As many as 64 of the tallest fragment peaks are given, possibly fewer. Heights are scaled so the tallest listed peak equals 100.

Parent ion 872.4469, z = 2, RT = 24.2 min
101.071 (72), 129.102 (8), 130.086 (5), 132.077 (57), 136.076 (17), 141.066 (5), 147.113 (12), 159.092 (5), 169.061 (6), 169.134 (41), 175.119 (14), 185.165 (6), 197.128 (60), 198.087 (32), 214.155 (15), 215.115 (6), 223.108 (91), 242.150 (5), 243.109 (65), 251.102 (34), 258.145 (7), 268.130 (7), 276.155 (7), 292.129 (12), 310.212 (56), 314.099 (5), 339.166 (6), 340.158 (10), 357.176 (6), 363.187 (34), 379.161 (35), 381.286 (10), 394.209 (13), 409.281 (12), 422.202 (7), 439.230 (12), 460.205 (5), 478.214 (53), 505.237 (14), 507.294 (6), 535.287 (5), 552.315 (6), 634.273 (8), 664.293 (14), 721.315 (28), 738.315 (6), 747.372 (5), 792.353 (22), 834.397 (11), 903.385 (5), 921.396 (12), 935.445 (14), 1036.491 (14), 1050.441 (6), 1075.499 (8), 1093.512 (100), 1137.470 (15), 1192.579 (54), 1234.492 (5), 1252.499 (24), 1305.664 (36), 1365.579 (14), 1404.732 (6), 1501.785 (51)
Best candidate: [Carbamidomethyl]-GQPVLVGTTSIENSER, fair
What each peak is: 1093.51 is y10; 101.07 is imm(Q); 243.11 is b2; 310.21 is int. PVL; 1192.58 is y11; 1501.79 is y14; 1305.66 is y12; 505.24 is y4; 935.45 is y8; 1036.49 is y9; 175.12 is y1; 439.23 is b4; 409.28 is int. PVLV; 834.40 is y7; 340.16 is b3; 1075.50 is y10-H2O; 634.27 is y5; 422.20 is b4-NH3; 258.15 is int. VGT; 552.32 is b5; 339.17 is int. IEN-H2O; 357.18 is int. IEN; 1404.73 is y13; 215.12 is a2; 535.29 is b5-NH3

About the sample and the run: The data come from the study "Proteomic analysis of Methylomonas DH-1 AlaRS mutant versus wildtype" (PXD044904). The sample was prepared from Methylomonas sp. Proteins were subjected to digestion with trypsin. Fragmentation was carried out by HCD, with Q Exactive Plus as the instrument.